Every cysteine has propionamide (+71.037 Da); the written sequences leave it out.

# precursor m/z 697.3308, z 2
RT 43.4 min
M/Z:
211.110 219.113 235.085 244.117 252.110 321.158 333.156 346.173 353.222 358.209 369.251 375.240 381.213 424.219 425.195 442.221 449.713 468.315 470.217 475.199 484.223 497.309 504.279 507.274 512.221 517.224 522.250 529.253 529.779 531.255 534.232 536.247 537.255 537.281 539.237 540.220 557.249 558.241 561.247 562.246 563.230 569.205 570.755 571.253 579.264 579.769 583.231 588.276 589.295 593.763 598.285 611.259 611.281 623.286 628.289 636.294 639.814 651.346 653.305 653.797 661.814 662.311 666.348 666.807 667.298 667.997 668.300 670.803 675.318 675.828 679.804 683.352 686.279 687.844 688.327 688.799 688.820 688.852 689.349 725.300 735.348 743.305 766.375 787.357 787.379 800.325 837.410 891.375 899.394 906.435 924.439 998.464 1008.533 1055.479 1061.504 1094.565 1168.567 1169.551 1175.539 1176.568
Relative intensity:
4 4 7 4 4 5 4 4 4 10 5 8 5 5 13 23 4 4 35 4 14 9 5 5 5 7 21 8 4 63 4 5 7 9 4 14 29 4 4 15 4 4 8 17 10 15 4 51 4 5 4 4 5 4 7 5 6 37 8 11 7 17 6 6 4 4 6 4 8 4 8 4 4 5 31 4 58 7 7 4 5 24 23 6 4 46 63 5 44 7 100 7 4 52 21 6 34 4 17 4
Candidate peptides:
* AFNHSADFETVR 0.99
Chemical formula: C61H88N18O20
Monoisotopic mass: 1392.6422 Da
Mass error: +3.5 ppm
Explained intensity: 56%
Bonds covered: 9 of 11
Protein: Actin-related protein 2 (ACTR2, P61160)
Neutral mass: 1392.647 Da
Stretches of unproven order: T10-R12
Fragment ions: 219.113 is b2, 252.110 is internal-NH, 333.156 is b3, 358.209 is y3-NH3, 375.240 is y3, 442.221 is a4, 470.217 is b4, 504.279 is y4, 522.250 is y9-H2O(2+), 529.253 is a5, 531.255 is y9(2+), 539.237 is b5-H2O, 540.220 is b5-NH3, 557.249 is b5, 579.264 is y10-H2O(2+), 579.769 is y10-NH3(2+), 588.276 is y10(2+), 611.259 is b6-NH3, 628.289 is b6, 651.346 is y5, 653.305 is y11-NH3(2+), 661.814 is y11(2+), 688.327 is precursor-H2O(2+), 688.820 is precursor-NH3(2+), 725.300 is b7-H2O, 743.305 is b7, 766.375 is y6, 837.410 is y7, 906.435 is y8-H2O, 924.439 is y8, 1061.504 is y9, 1175.539 is y10

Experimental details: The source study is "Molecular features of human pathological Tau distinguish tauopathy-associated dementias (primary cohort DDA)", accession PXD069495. The sample is from Homo sapiens. Conditions of this sample: material: cerebral cortex; clinical group: chronic traumatic encephalopathy; extract: sarkosyl-insoluble fraction. Proteolytic enzyme: trypsin. Spectrometer: timsTOF Pro.